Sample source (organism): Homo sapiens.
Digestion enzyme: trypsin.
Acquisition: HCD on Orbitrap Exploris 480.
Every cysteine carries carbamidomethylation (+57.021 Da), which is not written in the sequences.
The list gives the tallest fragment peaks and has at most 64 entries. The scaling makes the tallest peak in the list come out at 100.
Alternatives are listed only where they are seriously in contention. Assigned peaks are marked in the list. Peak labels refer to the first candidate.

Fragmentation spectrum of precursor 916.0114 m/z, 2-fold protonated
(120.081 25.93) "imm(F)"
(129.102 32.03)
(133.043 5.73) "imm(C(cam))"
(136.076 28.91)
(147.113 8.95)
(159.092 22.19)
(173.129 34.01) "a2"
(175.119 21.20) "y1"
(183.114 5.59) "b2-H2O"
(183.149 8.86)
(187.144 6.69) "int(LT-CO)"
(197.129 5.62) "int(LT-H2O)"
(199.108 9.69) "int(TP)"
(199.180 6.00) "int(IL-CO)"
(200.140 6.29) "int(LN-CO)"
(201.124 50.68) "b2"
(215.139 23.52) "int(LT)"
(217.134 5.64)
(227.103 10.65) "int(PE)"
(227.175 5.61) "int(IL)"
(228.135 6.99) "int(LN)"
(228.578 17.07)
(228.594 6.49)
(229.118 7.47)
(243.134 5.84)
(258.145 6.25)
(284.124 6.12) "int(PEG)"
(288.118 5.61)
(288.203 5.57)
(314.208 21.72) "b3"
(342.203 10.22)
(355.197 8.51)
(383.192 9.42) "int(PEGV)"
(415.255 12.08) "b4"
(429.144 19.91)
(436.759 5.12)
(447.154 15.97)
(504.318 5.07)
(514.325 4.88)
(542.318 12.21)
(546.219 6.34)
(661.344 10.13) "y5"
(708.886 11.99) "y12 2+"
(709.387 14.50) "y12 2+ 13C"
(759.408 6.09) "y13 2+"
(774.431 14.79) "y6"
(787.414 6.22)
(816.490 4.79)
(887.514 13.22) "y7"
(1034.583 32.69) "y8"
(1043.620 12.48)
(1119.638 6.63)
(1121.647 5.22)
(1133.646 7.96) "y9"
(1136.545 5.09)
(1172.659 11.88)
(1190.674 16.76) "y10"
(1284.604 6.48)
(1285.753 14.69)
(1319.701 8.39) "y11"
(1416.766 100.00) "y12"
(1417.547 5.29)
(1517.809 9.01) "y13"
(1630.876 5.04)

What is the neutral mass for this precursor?
The calculation (m/z − 1.00728) × 2 returns 1830.008 Da.

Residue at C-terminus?
Arginine, R.

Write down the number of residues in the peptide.
The peptide is 16 residues long.

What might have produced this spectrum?
SILTPEGVFILNLVCR (secure, 99%)

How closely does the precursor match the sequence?
Theory gives m/z 916.0109; the error is then +0.5 ppm.

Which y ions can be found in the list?
y1, y5, y6, y7, y8, y9, y10, y11, y12 and y13.